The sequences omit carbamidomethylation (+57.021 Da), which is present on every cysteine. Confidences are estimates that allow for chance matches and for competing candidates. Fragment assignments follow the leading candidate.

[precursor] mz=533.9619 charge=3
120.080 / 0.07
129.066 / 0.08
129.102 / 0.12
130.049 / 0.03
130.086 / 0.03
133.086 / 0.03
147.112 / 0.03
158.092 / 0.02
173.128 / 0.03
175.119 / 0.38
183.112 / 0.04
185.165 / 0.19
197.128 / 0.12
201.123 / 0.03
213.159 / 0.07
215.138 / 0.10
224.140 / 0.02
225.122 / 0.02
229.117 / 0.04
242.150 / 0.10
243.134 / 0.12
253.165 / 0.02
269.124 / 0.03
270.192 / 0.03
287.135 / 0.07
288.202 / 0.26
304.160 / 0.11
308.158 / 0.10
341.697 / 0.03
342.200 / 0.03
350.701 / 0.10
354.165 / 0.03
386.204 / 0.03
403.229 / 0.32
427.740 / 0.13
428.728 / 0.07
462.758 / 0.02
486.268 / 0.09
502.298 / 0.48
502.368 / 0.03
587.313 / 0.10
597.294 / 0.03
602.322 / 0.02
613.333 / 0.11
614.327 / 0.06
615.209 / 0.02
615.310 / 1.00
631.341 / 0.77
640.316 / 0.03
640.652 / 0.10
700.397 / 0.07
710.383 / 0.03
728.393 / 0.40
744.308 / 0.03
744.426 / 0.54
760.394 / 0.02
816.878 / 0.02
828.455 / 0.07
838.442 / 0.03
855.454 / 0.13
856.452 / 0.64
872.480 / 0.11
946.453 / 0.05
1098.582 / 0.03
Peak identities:
ion	m/z
y1	175.12
y2	304.16
y3	403.23
y4	502.30
y5	631.34
y6	744.43
y7	872.48
b2	270.19
b4	486.27
b5	615.31
b5++	308.16
b6	728.39
b7	856.45
b7++	428.73
b9	1098.58
y1-NH3	158.09
y2-NH3	287.14
y3-NH3	386.20
y5-H2O	613.33
y7-NH3	855.45
y7-H2O++	427.74
b2-NH3	253.17
b5-H2O	597.29
b6-H2O	710.38
b7-H2O	838.44
a5	587.31
a6	700.40
a7	828.46
int(EV-CO)	201.12
int(EI-CO)	215.14
int(EI-H2O)	225.12
int(EV)	229.12
int(IQ)	242.15
int(EI)	243.13
int(IEV)	342.20
Top hit: IRSEEIQIEVVER, probability 99%
Monoisotopic mass: 1598.8628 Da
Mass error: +0.7 ppm
Bond coverage: 10 of 12
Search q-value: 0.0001
Measured neutral mass: 1598.864 Da
Residues whose order the peaks leave open: I1-R2, S3-E4

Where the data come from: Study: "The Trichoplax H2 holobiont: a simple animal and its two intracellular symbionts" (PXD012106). The sample under study is from Trichoplax sp. H2. Protein digestion was performed with trypsin. Mass spectrometer: Q Exactive. Fragmentation method: HCD.